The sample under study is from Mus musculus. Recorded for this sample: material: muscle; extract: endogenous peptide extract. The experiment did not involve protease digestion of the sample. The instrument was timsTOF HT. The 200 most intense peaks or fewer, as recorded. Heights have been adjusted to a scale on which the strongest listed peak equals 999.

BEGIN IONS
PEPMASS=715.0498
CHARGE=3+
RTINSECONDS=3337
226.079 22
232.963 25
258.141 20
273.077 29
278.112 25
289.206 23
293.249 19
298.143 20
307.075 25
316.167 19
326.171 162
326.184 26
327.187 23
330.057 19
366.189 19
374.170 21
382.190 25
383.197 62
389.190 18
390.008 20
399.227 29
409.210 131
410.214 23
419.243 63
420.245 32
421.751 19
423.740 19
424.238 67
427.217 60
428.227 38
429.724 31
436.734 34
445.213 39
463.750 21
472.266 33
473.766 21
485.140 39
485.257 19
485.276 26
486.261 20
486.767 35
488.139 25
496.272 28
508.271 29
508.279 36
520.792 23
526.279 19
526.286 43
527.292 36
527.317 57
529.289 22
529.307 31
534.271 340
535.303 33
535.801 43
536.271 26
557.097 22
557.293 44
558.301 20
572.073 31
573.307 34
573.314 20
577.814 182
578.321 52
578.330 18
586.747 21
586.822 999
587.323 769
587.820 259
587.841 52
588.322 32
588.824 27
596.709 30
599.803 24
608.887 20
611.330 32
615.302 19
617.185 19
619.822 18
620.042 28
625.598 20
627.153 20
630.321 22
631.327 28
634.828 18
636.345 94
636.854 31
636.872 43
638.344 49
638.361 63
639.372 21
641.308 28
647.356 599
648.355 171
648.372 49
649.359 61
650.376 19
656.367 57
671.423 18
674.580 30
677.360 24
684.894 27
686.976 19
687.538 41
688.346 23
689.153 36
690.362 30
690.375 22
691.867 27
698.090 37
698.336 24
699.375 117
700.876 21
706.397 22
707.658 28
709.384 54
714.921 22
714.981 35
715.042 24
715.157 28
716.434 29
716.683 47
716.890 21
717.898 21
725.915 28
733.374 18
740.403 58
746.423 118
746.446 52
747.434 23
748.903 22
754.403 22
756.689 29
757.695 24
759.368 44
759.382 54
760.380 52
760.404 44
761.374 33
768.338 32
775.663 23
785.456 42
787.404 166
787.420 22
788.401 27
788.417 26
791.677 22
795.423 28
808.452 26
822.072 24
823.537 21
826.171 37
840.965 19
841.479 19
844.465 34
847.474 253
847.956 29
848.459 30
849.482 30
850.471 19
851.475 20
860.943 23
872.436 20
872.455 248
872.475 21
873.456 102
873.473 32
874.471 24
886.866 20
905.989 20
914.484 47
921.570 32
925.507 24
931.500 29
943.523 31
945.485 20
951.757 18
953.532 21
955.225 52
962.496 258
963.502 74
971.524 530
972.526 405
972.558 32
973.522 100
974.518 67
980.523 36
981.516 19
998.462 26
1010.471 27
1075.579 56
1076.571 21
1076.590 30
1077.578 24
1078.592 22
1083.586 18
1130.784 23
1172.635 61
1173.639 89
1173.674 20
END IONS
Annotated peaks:
ion	m/z
b_3+	316.167
PLD internal	326.171
GELV internal	399.227
y_3+	419.243
y_3+ 13C	420.245
y_7++	424.238
PLDT internal	427.217
b_8++	436.734
b_4+	445.213
b_9++	486.261
b_10-NH3++	526.286
y_9-H2O++	529.289
y_4+	534.271
b_5+	573.307
y_10-H2O++	577.814
y_10-H2O++ 13C	578.321
y_10++	586.822
y_10++ 13C	587.323
y_10++ 13C2	587.820
y_10++ 13C3	588.322
b_6+	630.321
y_11++	636.345
PLDTVL internal	639.372
y_5+	647.356
y_5+ 13C	648.355
y_5+ 13C2	649.359
b_13-H2O++	690.362
b_13++	699.375
precursor-NH3+++	709.384
b_14-NH3++	740.403
y_6+	746.423
b_14++	748.903
b_7+	759.368
y_15-H2O++	840.965
a_8+	844.465
y_7+	847.474
b_8+	872.455
b_8+ 13C	873.456
y_16-NH3++	905.989
y_16++	914.484
a_9+	943.523
y_8-NH3+	945.485
y_8+	962.496
y_8+ 13C	963.502
b_9+	971.524
b_9+ 13C	972.526
b_9+ 13C2	973.522
b_9+ 13C3	974.518
y_9+	1075.579
y_9+ 13C	1076.590
y_10+	1172.635
y_10+ 13C	1173.639
Shortlist:
#1 AIMEKGELVPLDTVLDMLR (0.90)
Theoretical neutral mass: 2142.1428 Da | Share of listed intensity explained: 62% | Cleavages seen: 14 of 18 | Source protein: Adenylate kinase isoenzyme 1 (Ak1, Q9R0Y5) | Position in protein: 59-77 | Observed mass: 2142.128 Da